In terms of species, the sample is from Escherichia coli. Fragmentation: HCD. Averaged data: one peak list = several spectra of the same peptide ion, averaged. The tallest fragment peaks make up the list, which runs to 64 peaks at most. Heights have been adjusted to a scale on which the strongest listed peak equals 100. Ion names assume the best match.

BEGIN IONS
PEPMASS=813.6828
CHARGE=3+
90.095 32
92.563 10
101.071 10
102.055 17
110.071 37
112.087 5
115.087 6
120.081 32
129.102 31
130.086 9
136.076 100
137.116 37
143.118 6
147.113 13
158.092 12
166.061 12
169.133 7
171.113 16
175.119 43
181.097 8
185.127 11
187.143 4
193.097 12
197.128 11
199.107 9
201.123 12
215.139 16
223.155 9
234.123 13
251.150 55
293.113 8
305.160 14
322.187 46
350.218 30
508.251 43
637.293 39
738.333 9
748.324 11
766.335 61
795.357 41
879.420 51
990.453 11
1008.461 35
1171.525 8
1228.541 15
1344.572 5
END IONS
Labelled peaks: y1 +R at 175.119; y2 +F at 322.187; y4 +GE at 508.251; y5 +E at 637.293; y6 +E at 766.335; y7 +I at 879.420; y8 +E at 1008.461; y9 +Y at 1171.525; y10 +G at 1228.541; b2 +LH at 251.150; b3 +V at 350.218; b7 at 795.357; y1-NH3 at 158.092; y2-NH3 at 305.160; y6-H2O at 748.324; y8-H2O at 990.453; a2 at 223.155; internal PT-CO at 171.113; internal PT-H2O at 181.097; internal PT at 199.107; internal YE at 293.113; immonium E at 102.055; immonium H at 110.071; immonium R-NH3 at 112.087; immonium F at 120.081; immonium Y at 136.076
Sequences that fit:
* LHVC(cam)GNNPTCDGYEIEEGEFR (prob. 0.99)
Molecular formula: C102H151N29O37S2 | Calculated monoisotopic mass: 2438.0267 Da | Bond coverage: 12 of 20 | Species: Escherichia coli